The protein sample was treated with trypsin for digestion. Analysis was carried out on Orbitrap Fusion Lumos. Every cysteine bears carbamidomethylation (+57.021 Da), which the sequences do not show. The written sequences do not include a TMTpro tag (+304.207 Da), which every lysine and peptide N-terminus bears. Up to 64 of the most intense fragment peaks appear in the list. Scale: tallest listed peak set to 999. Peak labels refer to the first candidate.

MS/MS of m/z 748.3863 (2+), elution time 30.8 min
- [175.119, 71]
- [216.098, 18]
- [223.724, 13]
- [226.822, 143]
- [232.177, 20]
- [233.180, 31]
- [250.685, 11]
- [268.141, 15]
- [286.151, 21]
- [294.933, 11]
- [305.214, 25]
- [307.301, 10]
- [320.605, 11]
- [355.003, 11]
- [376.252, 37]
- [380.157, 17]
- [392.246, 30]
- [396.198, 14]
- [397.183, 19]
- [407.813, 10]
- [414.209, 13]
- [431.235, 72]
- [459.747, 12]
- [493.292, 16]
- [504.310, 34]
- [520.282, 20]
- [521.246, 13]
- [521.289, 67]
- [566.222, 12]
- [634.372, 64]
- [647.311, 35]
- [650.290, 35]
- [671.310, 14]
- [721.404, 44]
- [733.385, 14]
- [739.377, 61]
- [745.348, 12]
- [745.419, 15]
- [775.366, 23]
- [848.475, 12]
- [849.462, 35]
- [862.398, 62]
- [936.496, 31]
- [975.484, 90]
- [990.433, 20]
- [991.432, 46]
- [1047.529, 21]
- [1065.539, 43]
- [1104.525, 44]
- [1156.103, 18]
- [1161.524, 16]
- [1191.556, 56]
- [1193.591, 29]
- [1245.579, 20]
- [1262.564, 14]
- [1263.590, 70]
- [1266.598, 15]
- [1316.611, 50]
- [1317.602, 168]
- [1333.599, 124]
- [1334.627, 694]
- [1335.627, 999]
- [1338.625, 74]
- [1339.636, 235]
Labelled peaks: 975.484 (y8), 431.235 (y3), 175.119 (y1), 521.289 (b2), 634.372 (b3), 862.398 (y7), 739.377 (precursor-H2O²⁺), 721.404 (b4), 1104.525 (y9), 1065.539 (b7), 647.311 (y5), 849.462 (b5), 936.496 (b6), 392.246 (b1), 1193.591 (b8), 305.214 (cleaved tag), 775.366 (y6), 1047.529 (b7-H2O), 286.151 (y2-NH3), 493.292 (a2), 414.209 (y3-NH3)
Proposed sequence: SELSQSEQQR
Probability: 0.99
Monoisotopic mass: 1494.7599 Da
Matched intensity: 22%
Cleavages seen: 9 of 9
Residues the ladder does not order: none